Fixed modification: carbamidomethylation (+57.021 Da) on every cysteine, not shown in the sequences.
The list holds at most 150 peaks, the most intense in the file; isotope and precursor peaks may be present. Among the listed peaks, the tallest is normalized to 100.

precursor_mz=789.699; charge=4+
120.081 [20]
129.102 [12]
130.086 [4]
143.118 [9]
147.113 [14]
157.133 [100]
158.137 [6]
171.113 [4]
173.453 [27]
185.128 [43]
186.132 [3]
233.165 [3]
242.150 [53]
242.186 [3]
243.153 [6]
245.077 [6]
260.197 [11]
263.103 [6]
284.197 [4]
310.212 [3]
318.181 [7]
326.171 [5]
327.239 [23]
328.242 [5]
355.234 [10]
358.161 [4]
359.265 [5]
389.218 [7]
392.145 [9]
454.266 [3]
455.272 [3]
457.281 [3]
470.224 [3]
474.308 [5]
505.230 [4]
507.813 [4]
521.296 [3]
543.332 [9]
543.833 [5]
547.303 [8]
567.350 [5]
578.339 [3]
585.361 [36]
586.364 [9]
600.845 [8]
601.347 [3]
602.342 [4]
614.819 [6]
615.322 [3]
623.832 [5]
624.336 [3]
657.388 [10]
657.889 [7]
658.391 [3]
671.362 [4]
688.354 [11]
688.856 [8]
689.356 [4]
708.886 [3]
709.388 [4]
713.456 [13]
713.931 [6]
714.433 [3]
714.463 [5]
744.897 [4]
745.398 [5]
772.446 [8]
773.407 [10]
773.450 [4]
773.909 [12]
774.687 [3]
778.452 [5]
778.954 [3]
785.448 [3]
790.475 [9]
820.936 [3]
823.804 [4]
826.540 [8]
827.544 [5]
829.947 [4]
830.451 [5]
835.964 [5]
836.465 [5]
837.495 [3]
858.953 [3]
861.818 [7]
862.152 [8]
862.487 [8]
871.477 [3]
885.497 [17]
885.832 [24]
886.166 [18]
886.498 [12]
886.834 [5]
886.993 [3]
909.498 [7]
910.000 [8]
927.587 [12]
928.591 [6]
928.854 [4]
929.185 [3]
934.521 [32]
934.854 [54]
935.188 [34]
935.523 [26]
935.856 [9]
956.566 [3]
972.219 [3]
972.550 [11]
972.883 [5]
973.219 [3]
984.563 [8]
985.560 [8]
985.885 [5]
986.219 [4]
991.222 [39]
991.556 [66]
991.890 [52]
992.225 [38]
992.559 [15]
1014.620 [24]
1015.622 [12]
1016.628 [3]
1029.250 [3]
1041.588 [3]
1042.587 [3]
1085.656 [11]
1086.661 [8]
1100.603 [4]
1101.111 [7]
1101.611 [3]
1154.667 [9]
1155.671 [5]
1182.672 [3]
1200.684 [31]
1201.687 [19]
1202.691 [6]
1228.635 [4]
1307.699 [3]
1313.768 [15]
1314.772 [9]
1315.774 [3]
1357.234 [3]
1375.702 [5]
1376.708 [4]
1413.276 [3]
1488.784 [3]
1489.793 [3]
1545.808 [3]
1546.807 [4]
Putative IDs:
  ALGLFANLRPTAIFDELLDASTLKPEVLK (prob. 99%)
PTMs: none
Molecular formula: C146H239N35O42
Share of listed intensity explained: 80%
Cleavages seen: 23 of 28
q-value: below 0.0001
From protein: 3-isopropylmalate dehydrogenase (leuB, A0AA86AN23)
Position in protein: 100-128
Species: Sulfurospirillum multivorans
Measured neutral mass: 3154.767 Da
Peak assignments:
120.081,F immonium
129.102,y1-H2O
130.086,y1-NH3
143.118,internal-LG-CO
147.113,y1
157.133,a2
158.137,a2 iso1
171.113,internal-LG
185.128,b2
186.132,b2 iso1
242.150,b3
242.186,y2-H2O
243.153,b3 iso1
245.077,internal-DE
260.197,y2
263.103,internal-FD
284.197,internal-LGL
318.181,internal-GLF
326.171,internal-PEV
327.239,a4
328.242,a4 iso1
355.234,b4
358.161,internal-DEL
359.265,y3
389.218,internal-GLFA
392.145,internal-FDE
454.266,internal-KPEV
455.272,internal-ANLR
505.230,internal-IFDE
507.813,y9++
543.332,y10++
543.833,y10++ iso1
567.350,y5-H2O
585.361,y5
586.364,y5 iso1
600.845,y11++
601.347,y11++ iso1
657.388,y12++
657.889,y12++ iso1
658.391,y12++ iso2
713.456,y6
713.931,y13++
714.433,y13++ iso1
714.463,y6 iso1
778.452,y14++
778.954,y14++ iso1
785.448,parent-NH3++++
823.804,y22+++
826.540,y7
827.544,y7 iso1
835.964,y15++
836.465,y15++ iso1
861.818,y23+++
862.152,y23+++ iso1
862.487,y23+++ iso2
885.497,y24+++
885.832,y24+++ iso1
886.166,y24+++ iso2
886.498,y24+++ iso3
909.498,y16++
910.000,y16++ iso1
927.587,y8
928.591,y8 iso1
934.521,y25+++
934.854,y25+++ iso1
935.188,y25+++ iso2
935.523,y25+++ iso3
956.566,b9
972.219,y26+++
972.550,y26+++ iso1
972.883,y26+++ iso2
973.219,y26+++ iso3
991.222,y27+++
991.556,y27+++ iso1
991.890,y27+++ iso2
992.225,y27+++ iso3
1014.620,y9
1015.622,y9 iso1
1016.628,y9 iso2
1085.656,y10
1086.661,y10 iso1
1100.603,y20++
1101.111,y20++ iso1
1101.611,y20++ iso2
1154.667,b11
1155.671,b11 iso1
1182.672,y11-H2O
1200.684,y11
1201.687,y11 iso1
1202.691,y11 iso2
1313.768,y12
1314.772,y12 iso1
1315.774,y12 iso2

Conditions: Species in the dataset: Sulfurospirillum multivorans and Sulfurospirillum cavolei NBRC 109482. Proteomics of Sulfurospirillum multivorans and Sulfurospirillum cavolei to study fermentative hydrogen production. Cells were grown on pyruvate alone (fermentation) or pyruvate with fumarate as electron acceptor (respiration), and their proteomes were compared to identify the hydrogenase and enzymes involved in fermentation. Protease for the digest: trypsin. The spectra come from Orbitrap Fusion, and fragmentation was by HCD.